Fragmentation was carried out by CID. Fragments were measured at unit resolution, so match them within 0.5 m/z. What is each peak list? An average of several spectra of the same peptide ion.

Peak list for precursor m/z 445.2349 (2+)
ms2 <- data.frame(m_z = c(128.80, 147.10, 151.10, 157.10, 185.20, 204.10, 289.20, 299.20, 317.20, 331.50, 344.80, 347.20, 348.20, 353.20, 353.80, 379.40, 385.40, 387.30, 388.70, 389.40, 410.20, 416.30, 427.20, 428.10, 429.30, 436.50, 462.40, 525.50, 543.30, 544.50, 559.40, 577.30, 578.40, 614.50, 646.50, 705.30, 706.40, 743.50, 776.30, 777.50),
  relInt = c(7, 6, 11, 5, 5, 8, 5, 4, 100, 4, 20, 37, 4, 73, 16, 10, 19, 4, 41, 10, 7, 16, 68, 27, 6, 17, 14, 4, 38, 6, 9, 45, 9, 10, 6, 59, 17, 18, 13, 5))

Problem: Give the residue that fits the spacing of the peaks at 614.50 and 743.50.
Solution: Measured gap 129.00 versus residue mass 129.04: a match to glutamate (E).

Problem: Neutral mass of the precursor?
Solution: Computed: 888.455 Da. Method: (m/z − 1.00728) × 2.

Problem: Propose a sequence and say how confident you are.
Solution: LAKDDAEK
Reliability: 0.99

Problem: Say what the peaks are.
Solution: y(1) 147.10 | a(2) 157.10 | b(2) 185.20 | y(5)(2+) 289.20 | y(3) 347.20 | y(6)(2+) 353.20 | y(7)(2+) 388.70 | b(4)-H2O 410.20 | p-H2O(2+) 436.50 | y(4) 462.40 | b(5) 543.30 | y(5) 577.30 | y(5) M+1 578.40 | b(6) 614.50 | y(6) 705.30 | y(6) M+1 706.40 | b(7) 743.50 | y(7) 776.30

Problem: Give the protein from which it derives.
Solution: Chaperone protein HtpG (htpG, P0A6Z3), residues 363 to 370.

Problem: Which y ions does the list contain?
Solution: y1, y3, y4, y5, y6 and y7.

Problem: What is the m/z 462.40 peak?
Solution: You are looking at y(4) at m/z 462.40, which corresponds to the last 4 residues (DAEK), charge 1+.

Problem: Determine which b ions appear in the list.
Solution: b2, b5, b6 and b7.